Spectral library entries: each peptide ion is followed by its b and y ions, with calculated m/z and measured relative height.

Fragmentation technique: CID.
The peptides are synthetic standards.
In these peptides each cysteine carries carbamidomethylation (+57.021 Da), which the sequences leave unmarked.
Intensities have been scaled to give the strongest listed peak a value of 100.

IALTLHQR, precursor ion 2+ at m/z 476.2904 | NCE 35
175.119 7 y1+
185.128 23 b2+
277.164 6 y4++
298.213 9 b3+
303.178 29 y2+
327.688 12 y5++
384.230 100 y6++
389.235 1 b7++
399.260 15 b4+
419.748 59 y7++
440.236 58 y3+
512.344 6 b5+
553.320 38 y4+
649.403 18 b6+
654.368 68 y5+
767.452 41 y6+
777.462 6 b7+
838.489 6 y7+

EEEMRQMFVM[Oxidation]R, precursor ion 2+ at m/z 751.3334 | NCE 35
259.092 2 b2+
322.154 3 y2+
338.142 1 b5++
350.169 1 y5++
388.135 2 b3+
402.171 1 b6++
414.199 1 y6++
421.223 4 y3+
492.249 3 y7++
519.176 1 b4+
557.770 100 y8++
568.291 8 y4+
590.760 64 b9++
664.278 2 b10++
675.277 21 b5+
686.812 69 y10++
699.332 10 y5+
803.335 4 b6+
827.390 15 y6+
934.376 7 b7+
1081.444 10 b8+
1114.532 1 y8+
1180.513 18 b9+
1243.574 1 y9+
1327.548 11 b10+
1372.617 1 y10+

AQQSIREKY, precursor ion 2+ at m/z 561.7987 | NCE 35
182.081 9 y1+
200.103 52 b2+
310.176 18 y2+
328.162 23 b3+
354.706 2 y5++
398.222 4 y6++
407.214 3 b7++
415.194 15 b4+
439.219 8 y3+
462.251 68 y7++
471.262 62 b8++
526.280 16 y8++
528.278 8 b5+
595.320 45 y4+
684.379 29 b6+
708.404 20 y5+
795.436 80 y6+
813.421 52 b7+
923.495 100 y7+
941.516 14 b8+